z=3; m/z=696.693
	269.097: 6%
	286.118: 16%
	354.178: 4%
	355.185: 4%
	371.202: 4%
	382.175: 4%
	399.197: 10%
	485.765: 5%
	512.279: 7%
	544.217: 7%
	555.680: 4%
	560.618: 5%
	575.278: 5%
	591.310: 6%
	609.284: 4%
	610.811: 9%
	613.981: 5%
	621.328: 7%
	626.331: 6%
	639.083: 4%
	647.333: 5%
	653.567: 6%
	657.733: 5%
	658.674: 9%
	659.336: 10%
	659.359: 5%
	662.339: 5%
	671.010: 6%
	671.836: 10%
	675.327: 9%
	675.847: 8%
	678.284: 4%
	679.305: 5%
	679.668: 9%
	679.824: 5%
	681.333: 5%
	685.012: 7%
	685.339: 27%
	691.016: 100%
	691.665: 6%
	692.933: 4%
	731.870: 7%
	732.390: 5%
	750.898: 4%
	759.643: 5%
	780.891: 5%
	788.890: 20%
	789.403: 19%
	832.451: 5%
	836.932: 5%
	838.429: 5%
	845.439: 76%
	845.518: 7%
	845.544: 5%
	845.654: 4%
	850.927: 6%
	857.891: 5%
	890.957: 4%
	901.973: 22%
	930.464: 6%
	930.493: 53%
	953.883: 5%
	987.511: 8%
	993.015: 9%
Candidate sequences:
1. NNGILNLENHHQIQQTSK (prob. 99%)
Modified residues: none; Chemical formula: C87H142N30O30; Matched intensity: 57%; Bond coverage: 10 of 17; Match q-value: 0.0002; Source protein: Transmembrane and immunoglobulin domain-containing protein 1 (TMIGD1, A0AAA9SMA3); Protein positions: 177-194; Observed mass: 2087.057 Da; Order not fixed by the main ion series: N9-H11, Q12-I13, Q14-K18
Explained peaks:
	269.097: 6% n/a
	286.118: 16% b3
	354.178: 4% n/a
	355.185: 4% n/a
	371.202: 4% a4
	382.175: 4% b4-NH3
	399.197: 10% b4
	485.765: 5% n/a
	512.279: 7% b5
	544.217: 7% n/a
	555.680: 4% n/a
	560.618: 5% n/a
	575.278: 5% n/a
	591.310: 6% y5
	609.284: 4% n/a
	610.811: 9% y10++
	613.981: 5% n/a
	621.328: 7% n/a
	626.331: 6% b6
	639.083: 4% n/a
	647.333: 5% n/a
	653.567: 6% n/a
	657.733: 5% n/a
	658.674: 9% y17+++
	659.336: 10% n/a
	659.359: 5% n/a
	662.339: 5% n/a
	671.010: 6% n/a
	671.836: 10% n/a
	675.327: 9% y11++
	675.847: 8% n/a
	678.284: 4% n/a
	679.305: 5% n/a
	679.668: 9% n/a
	679.824: 5% n/a
	681.333: 5% n/a
	685.012: 7% n/a
	685.339: 27% n/a
	691.016: 100% precursor-NH3+++
	691.665: 6% n/a
	692.933: 4% n/a
	731.870: 7% y12++
	732.390: 5% n/a
	750.898: 4% n/a
	759.643: 5% n/a
	780.891: 5% n/a
	788.890: 20% y13++
	789.403: 19% n/a
	832.451: 5% y7
	836.932: 5% y14-NH3++
	838.429: 5% n/a
	845.439: 76% y14++
	845.518: 7% n/a
	845.544: 5% n/a
	845.654: 4% n/a
	850.927: 6% n/a
	857.891: 5% n/a
	890.957: 4% n/a
	901.973: 22% y15++
	930.464: 6% n/a
	930.493: 53% y16++
	953.883: 5% n/a
	987.511: 8% y17++
	993.015: 9% n/a

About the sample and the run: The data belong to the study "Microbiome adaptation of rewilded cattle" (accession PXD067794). Sample origin: Bos taurus. Recorded for this sample: material: feces; setting: rewilded free-ranging herd, forest and coastal foraging; extract: microbial cell protein, in-gel tryptic digest. The proteins had been digested by trypsin. MS/MS acquired on timsTOF Pro.